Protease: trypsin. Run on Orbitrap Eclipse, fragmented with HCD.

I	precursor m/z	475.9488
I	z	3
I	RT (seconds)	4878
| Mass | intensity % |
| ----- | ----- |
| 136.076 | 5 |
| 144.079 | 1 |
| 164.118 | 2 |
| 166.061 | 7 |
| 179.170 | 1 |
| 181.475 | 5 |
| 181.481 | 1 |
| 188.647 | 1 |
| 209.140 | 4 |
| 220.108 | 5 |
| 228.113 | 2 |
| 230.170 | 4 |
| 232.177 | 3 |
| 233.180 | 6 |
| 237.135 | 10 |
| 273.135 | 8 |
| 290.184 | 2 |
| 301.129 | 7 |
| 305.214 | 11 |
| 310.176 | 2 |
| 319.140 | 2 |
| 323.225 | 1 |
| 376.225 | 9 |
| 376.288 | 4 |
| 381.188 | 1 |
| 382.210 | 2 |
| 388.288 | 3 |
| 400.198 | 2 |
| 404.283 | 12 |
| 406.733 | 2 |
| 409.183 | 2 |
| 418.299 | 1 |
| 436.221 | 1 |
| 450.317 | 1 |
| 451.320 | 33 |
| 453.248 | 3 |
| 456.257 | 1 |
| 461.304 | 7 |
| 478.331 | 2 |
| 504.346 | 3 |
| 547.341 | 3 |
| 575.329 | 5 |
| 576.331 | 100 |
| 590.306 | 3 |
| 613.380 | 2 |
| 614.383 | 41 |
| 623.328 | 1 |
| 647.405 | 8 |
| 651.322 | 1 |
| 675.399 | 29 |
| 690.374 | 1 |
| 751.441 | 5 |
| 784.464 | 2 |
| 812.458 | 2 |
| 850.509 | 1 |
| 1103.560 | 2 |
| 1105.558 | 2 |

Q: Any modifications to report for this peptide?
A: Yes, it carries a TMTpro tag on the N-terminus and a TMTpro tag on K7.

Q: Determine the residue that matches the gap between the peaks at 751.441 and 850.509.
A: That is a gap of 99.068, so it matches valine (V) (residue mass 99.068).

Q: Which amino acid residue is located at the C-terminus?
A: The residue is lysine (K).

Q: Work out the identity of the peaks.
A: 451.320 y1 +K(+304.21) | 614.383 y2 +Y | 751.441 y3 +H | 376.225 y3^2+ | 850.509 y4 +V | 404.283 b1 +(+304.21)-V | 461.304 b2 +G | 576.331 b3 +D | 675.399 b4 +V | 812.458 b5 +H | 406.733 b5^2+ | 376.288 a1 | 647.405 a4 | 784.464 a5 | 209.140 VH-28 internal | 237.135 VH internal | 273.135 HY-28 internal | 301.129 HY internal | 400.198 VHY internal | 409.183 GDVH internal | 136.076 imm(Y) | 305.214 whole tag

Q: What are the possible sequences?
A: (+304.21)-VGDVHYK(+304.21) [confident]